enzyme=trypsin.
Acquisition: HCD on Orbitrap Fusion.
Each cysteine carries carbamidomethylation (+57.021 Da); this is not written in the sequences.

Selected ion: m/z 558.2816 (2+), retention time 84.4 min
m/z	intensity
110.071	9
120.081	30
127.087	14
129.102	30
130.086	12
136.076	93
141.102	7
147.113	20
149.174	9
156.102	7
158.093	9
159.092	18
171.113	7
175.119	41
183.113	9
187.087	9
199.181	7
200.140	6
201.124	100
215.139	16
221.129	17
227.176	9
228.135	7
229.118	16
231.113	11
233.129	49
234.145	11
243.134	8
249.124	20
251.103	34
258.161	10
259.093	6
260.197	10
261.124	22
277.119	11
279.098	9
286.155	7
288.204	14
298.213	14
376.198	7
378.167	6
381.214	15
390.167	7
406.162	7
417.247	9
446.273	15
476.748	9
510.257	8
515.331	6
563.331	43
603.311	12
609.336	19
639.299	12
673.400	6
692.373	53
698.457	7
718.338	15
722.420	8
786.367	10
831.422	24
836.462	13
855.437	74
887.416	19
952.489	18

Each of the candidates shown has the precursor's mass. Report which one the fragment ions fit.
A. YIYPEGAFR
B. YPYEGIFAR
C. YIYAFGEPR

Answer: B, YPYEGIFAR. The number of matched b and y ions is 3 for A, 7 for B and 3 for C.

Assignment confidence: 99%
Peak assignments: y1 at 175.12, y5 at 563.33, y6 at 692.37, y7 at 855.44, y8 at 952.49, y8++ at 476.75, b2 at 261.12, y1-NH3 at 158.09, y3-NH3 at 376.20, a2 at 233.13, int(PYE) at 390.17, immonium F at 120.08, immonium Y at 136.08